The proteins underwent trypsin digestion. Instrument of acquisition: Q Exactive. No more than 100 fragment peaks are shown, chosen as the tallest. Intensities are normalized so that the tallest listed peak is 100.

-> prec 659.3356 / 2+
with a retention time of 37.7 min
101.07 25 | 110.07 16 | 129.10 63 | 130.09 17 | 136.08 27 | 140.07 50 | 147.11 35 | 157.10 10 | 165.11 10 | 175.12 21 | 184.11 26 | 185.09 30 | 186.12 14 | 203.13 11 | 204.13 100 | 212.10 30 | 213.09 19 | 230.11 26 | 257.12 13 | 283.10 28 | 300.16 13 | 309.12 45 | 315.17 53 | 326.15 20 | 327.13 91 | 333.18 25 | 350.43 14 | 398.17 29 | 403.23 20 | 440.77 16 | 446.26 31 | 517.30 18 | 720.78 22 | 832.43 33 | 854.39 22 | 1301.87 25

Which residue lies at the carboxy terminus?
Lysine, written K.

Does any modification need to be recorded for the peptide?
None to report.

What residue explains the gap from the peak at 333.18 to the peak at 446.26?
With a residue mass of 113.08, leucine or isoleucine (L/I) matches the gap of 113.08.

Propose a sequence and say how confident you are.
QTNAASDLALEGK - very high, 99%

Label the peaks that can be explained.
101.07 -> a1; 129.10 -> y1-H2O; 130.09 -> y1-NH3; 147.11 -> y1; 186.12 -> y2-H2O; 204.13 -> y2; 212.10 -> b2-H2O; 213.09 -> b2-NH3; 230.11 -> b2; 257.12 -> internal NAA; 300.16 -> internal DLA; 315.17 -> y3-H2O; 326.15 -> b3-H2O; 327.13 -> b3-NH3; 333.18 -> y3; 398.17 -> b4-NH3; 446.26 -> y4; 517.30 -> y5

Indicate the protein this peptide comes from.
Flagellar hook-basal body protein (HMPREF9195_02219, A0AA87TE13, Treponema medium), residues 94 to 106.

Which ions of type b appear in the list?
b2.

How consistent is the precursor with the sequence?
The error is -0.4 ppm, given a calculated m/z of 659.3359.